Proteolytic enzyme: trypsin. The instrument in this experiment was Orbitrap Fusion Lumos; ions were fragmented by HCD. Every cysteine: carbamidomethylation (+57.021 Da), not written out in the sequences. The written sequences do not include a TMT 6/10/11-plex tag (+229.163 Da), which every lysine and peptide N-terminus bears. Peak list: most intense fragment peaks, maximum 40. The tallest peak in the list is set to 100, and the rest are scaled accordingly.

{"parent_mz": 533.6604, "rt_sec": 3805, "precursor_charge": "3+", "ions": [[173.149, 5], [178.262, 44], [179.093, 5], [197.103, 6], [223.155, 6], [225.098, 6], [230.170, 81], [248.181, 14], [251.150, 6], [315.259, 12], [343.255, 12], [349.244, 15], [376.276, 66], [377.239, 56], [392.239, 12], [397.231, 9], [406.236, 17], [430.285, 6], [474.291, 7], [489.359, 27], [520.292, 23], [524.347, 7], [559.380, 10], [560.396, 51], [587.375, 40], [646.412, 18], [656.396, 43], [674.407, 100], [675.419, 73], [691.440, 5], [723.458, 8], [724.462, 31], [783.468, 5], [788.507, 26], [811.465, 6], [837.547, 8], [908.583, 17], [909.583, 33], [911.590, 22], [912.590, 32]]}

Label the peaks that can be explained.
197.103 = internal SH-CO | 223.155 = internal HL-CO | 225.098 = internal SH | 230.170 = tag ion | 251.150 = internal HL | 349.244 = a(1) | 376.276 = y(1) | 377.239 = b(1) | 397.231 = b(5)-H2O++ | 406.236 = b(5)++ | 474.291 = b(2) | 489.359 = y(2) | 520.292 = b(7)++ | 559.380 = a(3) | 560.396 = y(3) | 587.375 = b(3) | 646.412 = a(4) | 656.396 = b(4)-H2O | 674.407 = b(4) | 675.419 = y(4) | 783.468 = a(5) | 788.507 = y(5) | 811.465 = b(5)

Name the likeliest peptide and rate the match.
1. FPLSHLDALK: very high

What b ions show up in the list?
b1, b2, b3, b4, b5 and b7.

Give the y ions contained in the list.
y1, y2, y3, y4 and y5.

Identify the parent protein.
Bifunctional lysine-specific demethylase and histidyl-hydroxylase (Riox2, A0A061I8U2), residues 419 to 428; it is shared, with other genes numbering 2.

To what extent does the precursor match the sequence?
Referenced to the computed m/z of 533.6605, the error is -0.2 ppm.